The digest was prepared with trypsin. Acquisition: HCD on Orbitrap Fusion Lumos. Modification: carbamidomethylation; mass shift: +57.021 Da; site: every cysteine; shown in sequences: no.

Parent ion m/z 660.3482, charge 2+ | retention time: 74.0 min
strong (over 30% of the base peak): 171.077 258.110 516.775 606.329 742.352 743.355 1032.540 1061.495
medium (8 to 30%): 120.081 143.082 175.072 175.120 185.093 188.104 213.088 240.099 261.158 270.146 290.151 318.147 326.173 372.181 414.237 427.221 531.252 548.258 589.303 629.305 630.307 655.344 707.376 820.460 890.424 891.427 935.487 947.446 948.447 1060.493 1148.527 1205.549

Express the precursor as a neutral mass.
By the relation M = (m/z − 1.00728) × 2, M is 1318.682 Da.

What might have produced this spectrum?
SSLPDLTPTFNK (confidence 0.99)

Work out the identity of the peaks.
120.081 -> immonium F, 175.072 -> b_2, 261.158 -> y_2, 270.146 -> b_3-H2O, 326.173 -> internal LPD, 427.221 -> internal PDLT, 516.775 -> y_9(2+), 589.303 -> y_5-NH3, 606.329 -> y_5, 707.376 -> y_6, 820.460 -> y_7, 935.487 -> y_8, 1032.540 -> y_9

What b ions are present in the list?
b2.